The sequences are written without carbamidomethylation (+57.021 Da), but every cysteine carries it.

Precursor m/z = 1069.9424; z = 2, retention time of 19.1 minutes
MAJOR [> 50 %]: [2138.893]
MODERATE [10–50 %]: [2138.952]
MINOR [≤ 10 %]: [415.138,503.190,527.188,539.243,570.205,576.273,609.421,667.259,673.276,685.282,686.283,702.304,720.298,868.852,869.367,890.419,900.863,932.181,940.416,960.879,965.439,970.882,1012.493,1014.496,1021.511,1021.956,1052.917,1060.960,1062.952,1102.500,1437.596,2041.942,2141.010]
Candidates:
  SLSDNGQPGT[Phospho]PDPADSGGTSAK (confidence 60%)
Precursor neutral mass: 2137.870 Da
Explained peaks:
* 685.28 = b7-NH3
* 702.30 = b7
* 868.85 = y18(2+)
* 890.42 = y10
* 960.88 = y20-H2O(2+)
* 1102.50 = y12
* 1437.60 = y15
* 2138.89 = precursor

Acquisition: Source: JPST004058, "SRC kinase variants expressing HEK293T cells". Sample organism: Homo sapiens. Experimental condition: strain: HEK293T; material: cell lysate; extract: TiO2 phosphopeptide enrichment. The peptides result from digestion with trypsin.